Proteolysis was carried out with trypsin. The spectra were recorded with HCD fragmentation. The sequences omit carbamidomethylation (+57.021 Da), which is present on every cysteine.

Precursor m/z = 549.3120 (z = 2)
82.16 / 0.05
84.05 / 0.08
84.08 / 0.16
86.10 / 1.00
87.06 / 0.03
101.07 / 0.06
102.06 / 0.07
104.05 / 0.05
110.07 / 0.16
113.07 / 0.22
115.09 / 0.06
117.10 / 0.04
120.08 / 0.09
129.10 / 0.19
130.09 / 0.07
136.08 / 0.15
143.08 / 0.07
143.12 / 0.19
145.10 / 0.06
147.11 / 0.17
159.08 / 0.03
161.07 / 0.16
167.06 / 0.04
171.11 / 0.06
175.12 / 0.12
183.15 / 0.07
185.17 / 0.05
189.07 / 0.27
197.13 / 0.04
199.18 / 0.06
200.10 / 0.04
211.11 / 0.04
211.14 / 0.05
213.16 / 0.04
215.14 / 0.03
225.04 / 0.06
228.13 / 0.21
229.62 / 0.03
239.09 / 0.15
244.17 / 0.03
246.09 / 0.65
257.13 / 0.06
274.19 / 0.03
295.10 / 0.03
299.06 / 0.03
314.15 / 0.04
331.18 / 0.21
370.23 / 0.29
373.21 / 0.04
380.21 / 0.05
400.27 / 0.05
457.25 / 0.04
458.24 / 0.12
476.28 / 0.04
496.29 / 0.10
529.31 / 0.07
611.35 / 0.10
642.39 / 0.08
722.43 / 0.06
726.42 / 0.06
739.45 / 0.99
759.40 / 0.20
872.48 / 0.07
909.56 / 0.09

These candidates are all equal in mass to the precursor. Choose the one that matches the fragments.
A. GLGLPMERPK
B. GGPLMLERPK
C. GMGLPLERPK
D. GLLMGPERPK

The answer is C. b and y ions matched in the spectrum: 6 for A, 5 for B, 10 for C and 5 for D.

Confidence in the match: very strong
Marked peaks:
ion	m/z
y1	147.11
y2	244.17
y3	400.27
y4	529.31
y5	642.39
y6	739.45
y6^2	370.23
y8	909.56
b2	189.07
b3	246.09
y1-H2O	129.10
y1-NH3	130.09
y6-NH3	722.43
a2	161.07
internal-GL-CO	143.12
internal-GL	171.11
internal-LP-CO	183.15
internal-LP	211.14
internal-PLER	496.29
imm(E-H2O)	84.05
imm(K-NH3)	84.08
imm(L/I)	86.10
imm(E)	102.06
imm(M)	104.05